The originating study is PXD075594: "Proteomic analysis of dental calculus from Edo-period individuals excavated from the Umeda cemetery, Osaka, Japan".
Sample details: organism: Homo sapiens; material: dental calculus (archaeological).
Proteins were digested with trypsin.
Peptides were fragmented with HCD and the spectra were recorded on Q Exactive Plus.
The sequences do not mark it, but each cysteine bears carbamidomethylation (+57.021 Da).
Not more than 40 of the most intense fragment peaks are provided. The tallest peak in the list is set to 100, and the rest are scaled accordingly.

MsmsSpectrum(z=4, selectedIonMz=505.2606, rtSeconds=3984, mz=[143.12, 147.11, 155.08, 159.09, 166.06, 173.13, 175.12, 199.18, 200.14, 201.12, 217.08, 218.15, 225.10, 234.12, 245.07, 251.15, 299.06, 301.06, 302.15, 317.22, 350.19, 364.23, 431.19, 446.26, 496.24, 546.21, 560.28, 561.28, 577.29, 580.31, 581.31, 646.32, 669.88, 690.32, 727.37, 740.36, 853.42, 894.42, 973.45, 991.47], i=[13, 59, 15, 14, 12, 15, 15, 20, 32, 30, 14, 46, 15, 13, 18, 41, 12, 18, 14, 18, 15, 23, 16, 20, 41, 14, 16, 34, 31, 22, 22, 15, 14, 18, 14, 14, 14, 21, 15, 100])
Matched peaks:
147.11 y1 +K
218.15 y2 +A
317.22 y3 +V
446.26 y4 +E
561.28 y5 +D
894.42 y8 +GFE
991.47 y9 +P
496.24 y9++
560.28 y10++ +K
646.32 y12++ +TA
364.23 b3 +ILH
580.31 b5 +SQ(+0.98)
727.37 b6 +F
200.14 y2-H2O
201.12 y2-NH3
973.45 y9-H2O
199.18 a2
155.08 internal PG
217.08 internal SQ(+0.98)
225.10 internal HS
245.07 internal ED
251.15 internal LH
302.15 internal PGF
431.19 internal PGFE
546.21 internal PGFED
Top candidate: ILHSQ(+0.98)FTAKPGFEDEVAK (90%)
Formula: C92H140N22O29
Calculated monoisotopic mass: 2017.0157 Da
Precursor mass error: -1.2 ppm
Share of listed intensity explained: 74%
Cleavages seen: 11 of 17
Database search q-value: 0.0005
Precursor neutral mass: 2017.013 Da